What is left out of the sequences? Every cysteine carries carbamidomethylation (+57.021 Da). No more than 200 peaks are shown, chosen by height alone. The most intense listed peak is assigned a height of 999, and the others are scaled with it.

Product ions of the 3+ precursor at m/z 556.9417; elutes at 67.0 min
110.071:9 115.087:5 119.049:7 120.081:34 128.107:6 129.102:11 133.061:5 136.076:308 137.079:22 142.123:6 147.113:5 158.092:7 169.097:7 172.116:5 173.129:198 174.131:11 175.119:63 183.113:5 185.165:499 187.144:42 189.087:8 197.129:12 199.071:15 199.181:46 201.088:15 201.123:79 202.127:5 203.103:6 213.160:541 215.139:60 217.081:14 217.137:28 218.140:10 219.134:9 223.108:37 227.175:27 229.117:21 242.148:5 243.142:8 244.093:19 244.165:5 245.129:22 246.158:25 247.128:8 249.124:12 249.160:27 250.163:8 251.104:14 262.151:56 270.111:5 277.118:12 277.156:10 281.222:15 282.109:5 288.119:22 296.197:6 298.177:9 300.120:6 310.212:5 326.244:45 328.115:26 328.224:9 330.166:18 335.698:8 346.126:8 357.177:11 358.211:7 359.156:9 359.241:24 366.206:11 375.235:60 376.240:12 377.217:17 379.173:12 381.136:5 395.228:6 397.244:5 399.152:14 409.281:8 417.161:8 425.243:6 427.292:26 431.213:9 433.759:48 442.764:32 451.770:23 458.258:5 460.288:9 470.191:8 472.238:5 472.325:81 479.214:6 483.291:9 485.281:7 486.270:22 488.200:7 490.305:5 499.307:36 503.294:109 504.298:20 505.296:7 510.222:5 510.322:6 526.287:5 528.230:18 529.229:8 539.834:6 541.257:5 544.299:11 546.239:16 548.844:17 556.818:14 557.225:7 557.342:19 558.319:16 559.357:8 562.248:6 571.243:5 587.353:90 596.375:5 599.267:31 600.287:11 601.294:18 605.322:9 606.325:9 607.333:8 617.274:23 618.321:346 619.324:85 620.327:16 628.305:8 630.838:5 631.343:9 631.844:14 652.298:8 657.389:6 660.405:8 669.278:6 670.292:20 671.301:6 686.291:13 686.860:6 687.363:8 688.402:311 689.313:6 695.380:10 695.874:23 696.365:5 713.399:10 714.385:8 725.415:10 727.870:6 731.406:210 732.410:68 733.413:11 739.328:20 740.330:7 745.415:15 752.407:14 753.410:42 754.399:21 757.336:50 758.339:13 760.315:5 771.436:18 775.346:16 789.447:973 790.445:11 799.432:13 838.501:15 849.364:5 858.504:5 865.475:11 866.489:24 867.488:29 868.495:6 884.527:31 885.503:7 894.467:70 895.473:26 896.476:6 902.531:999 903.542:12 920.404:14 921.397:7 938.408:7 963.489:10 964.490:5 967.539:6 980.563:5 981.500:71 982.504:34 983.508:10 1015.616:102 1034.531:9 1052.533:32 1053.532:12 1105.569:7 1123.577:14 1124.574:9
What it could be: {"TVESEAASYLDQISR": "99%"}
Intensity explained: 31%
Cleavages seen: 12 of 14
Source protein: Proteasome activator complex subunit 3 (Psme3, P61290)
Protein positions: 167-181
Protein's organism: Mus musculus
Observed mass: 1667.803 Da
Residues the ladder does not order: T1-V2, S4-E5
Peaks accounted for: 175.119: y1+, 262.151: y2+, 375.235: y3+, 503.294: y4+, 618.321: y5+, 731.406: y6+, 366.206: y6++, 894.467: y7+, 981.500: y8+, 1052.533: y9+, 1123.577: y10+, 201.123: b2+, 330.166: b3+, 546.239: b5+, 617.274: b6+, 775.346: b8+, 938.408: b9+, 158.092: y1-NH3+, 358.211: y3-NH3+, 485.281: y4-H2O+, 486.270: y4-NH3+, 243.142: y4-H2O++, 601.294: y5-NH3+, 713.399: y6-H2O+, 963.489: y8-H2O+, 1034.531: y9-H2O+, 1105.569: y10-H2O+, 183.113: b2-H2O+, 528.230: b5-H2O+, 599.267: b6-H2O+, 757.336: b8-H2O+, 920.404: b9-H2O+, 173.129: a2+, 270.111: internal SEA-H2O, 288.119: internal SEA, 328.115: internal ESE-H2O, 346.126: internal ESE, 357.177: internal LDQ, 359.156: internal SEAA, 417.161: internal ESEA, 479.214: internal SYLD, 136.076: immonium Y, 137.079: immonium Y M+1, 174.131: a2+ M+1, 202.127: b2+ M+1, 376.240: y3+ M+1, 504.298: y4+ M+1, 529.229: b5-H2O+ M+1, 619.324: y5+ M+1, 620.327: y5+ M+2, 732.410: y6+ M+1, 733.413: y6+ M+2, 758.339: b8-H2O+ M+1, 895.473: y7+ M+1, 896.476: y7+ M+2, 964.490: y8-H2O+ M+1, 982.504: y8+ M+1, 983.508: y8+ M+2, 1053.532: y9+ M+1, 1124.574: y10+ M+1
Further peaks fit a co-eluting peptide: VLITTDLLAR (2+), giving 213.160: b2+, 246.158: y2+, 326.244: b3+, 359.241: y3+, 427.292: b4+, 472.325: y4+, 587.353: y5+, 688.402: y6+, 789.447: y7+, 902.531: y8+, 1015.616: y9+

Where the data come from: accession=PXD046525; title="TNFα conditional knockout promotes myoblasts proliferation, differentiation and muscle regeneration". organism=Mus musculus. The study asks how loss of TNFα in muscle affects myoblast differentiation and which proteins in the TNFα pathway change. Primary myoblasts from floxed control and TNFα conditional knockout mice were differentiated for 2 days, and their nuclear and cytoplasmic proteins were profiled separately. Experimental condition: material: primary myoblasts; genotype: floxed control (Tnf flox); time: 2 days differentiation; extract: cytoplasmic protein fraction. Protease used: trypsin. Mass spectrometer Orbitrap Exploris 480, fragmentation HCD.